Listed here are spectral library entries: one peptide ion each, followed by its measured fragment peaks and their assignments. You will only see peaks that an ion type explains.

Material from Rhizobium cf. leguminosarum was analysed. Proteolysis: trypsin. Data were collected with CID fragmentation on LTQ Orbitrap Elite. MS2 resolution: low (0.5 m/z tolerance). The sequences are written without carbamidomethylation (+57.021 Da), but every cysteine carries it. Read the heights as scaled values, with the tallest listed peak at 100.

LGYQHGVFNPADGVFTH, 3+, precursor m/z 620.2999
403.95 12 y3
422.06 100 y8²⁺
503.17 8 y4
508.63 34 b9²⁺
552.58 17 y10²⁺
557.08 31 b10²⁺
560.16 37 y5
561.10 12 y5 isotope
592.65 53 b11²⁺
650.12 34 b12²⁺
675.16 79 y6
676.12 20 y6 isotope
678.60 11 b13²⁺
728.25 17 b14²⁺ or y7-H2O
746.20 17 y7
747.26 8 y7 isotope
755.26 20 b7
843.19 54 y8
844.21 28 y8 isotope
873.20 9 y16²⁺
902.26 14 b8
957.43 9 y9
1016.23 32 b9
Certainty: 99%